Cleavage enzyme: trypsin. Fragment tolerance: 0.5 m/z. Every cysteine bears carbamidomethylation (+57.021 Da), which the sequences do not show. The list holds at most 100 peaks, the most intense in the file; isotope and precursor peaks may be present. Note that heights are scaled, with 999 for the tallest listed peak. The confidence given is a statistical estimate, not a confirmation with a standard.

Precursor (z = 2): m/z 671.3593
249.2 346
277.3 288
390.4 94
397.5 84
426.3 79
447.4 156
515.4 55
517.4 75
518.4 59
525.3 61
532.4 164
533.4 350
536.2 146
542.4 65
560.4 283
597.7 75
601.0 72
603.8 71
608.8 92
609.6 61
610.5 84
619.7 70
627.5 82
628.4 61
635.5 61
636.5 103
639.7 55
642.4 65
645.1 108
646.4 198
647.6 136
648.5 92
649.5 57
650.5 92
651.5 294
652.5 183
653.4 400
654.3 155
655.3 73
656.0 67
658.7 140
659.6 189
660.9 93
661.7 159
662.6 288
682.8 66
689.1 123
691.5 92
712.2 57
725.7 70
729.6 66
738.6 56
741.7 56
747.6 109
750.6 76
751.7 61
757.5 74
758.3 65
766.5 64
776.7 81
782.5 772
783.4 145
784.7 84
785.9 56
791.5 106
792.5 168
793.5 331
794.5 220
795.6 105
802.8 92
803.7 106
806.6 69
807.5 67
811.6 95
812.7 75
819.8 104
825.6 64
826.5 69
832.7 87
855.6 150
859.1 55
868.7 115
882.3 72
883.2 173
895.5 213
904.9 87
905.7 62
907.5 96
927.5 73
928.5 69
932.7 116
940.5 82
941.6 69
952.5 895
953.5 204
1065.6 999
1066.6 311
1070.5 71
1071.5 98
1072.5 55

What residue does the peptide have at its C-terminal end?
Lysine [K].

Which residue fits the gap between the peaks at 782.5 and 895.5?
The interval measures 113.0 and matches leucine or isoleucine (L/I), residue mass 113.1.

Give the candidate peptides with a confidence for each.
YLLGLMDFLEK
ID confidence: 99%

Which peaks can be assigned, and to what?
249.2 a_2
277.3 b_2
390.4 b_3
447.4 b_4
532.4 a_5
533.4 y_9++
536.2 y_4
542.4 b_5-H2O
560.4 b_5
651.5 y_5
662.6 precursor-H2O++
691.5 b_6
782.5 y_6
783.4 y_6 isotope
806.6 b_7
895.5 y_7
952.5 y_8
1065.6 y_9